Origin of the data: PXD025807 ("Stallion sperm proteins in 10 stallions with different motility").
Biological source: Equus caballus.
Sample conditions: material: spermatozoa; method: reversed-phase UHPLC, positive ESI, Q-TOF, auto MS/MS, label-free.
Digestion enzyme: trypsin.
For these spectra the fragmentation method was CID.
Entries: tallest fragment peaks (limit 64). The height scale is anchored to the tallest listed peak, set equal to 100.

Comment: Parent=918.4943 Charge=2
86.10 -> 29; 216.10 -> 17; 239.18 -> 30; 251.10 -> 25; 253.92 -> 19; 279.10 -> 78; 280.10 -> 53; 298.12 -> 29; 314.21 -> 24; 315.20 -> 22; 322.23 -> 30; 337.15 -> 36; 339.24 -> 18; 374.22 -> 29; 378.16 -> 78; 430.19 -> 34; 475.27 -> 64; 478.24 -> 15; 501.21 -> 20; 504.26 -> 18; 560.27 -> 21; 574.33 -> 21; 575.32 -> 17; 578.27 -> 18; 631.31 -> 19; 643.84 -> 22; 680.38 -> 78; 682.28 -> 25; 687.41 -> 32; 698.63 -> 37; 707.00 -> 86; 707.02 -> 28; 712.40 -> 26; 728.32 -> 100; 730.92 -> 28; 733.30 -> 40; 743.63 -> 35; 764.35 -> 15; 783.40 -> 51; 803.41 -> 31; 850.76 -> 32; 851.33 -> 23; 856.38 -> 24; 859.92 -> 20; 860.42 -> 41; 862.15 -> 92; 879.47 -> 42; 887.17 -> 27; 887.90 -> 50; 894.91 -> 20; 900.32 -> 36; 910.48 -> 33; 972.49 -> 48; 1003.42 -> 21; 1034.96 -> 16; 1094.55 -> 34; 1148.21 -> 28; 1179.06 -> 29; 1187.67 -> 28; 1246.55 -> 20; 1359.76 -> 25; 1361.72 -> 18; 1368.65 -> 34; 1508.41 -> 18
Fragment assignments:
m/z 86.10: imm L/I
m/z 279.10: b2
m/z 314.21: int IVT
m/z 374.22: y4
m/z 378.16: b3
m/z 560.27: b5-H2O
m/z 574.33: y6
m/z 578.27: b5
m/z 631.31: b6-H2O
m/z 680.38: y14²⁺
m/z 687.41: y7
m/z 1187.67: y12
m/z 1359.76: y14
m/z 1361.72: b13
Putative IDs: {"DYVVTANSSLVIVTAGAR": 0.99}
Mods: none; Elemental formula: C80H134N22O27; Share of listed intensity explained: 23%; From protein: L-lactate dehydrogenase (LDHAL6B, A0A9L0SXS2); Species: Equus caballus